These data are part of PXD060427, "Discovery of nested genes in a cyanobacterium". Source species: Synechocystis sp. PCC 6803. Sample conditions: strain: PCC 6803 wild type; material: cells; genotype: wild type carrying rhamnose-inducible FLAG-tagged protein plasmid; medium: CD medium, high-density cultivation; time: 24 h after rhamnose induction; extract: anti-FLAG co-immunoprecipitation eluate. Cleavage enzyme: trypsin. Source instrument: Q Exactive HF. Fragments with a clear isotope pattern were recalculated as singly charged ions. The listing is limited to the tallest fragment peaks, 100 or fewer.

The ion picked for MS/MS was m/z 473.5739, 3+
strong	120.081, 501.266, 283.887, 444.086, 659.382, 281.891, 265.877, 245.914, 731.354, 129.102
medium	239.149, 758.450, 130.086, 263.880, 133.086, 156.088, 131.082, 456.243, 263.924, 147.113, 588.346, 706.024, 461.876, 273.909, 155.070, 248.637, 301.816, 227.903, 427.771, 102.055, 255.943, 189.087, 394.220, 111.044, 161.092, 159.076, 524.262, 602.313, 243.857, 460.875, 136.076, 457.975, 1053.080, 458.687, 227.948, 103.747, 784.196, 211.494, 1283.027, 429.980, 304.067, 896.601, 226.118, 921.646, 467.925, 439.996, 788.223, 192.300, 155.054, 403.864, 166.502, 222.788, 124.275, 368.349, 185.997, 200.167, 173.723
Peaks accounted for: 147.11 (y1); 501.27 (y4); 602.31 (y5); 731.35 (y6); 394.22 (b3); 129.10 (y1-H2O); 130.09 (y1-NH3); 524.26 (b4-NH3); 102.06 (immonium E); 120.08 (immonium F)
Putative IDs:
* KHQFFETPQEK (prob. 99%)
Mods: none | Chemical formula: C65H95N17O19 | Error: +0.6 ppm | Explained intensity: 28% | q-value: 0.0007 | Neutral mass: 1417.700 Da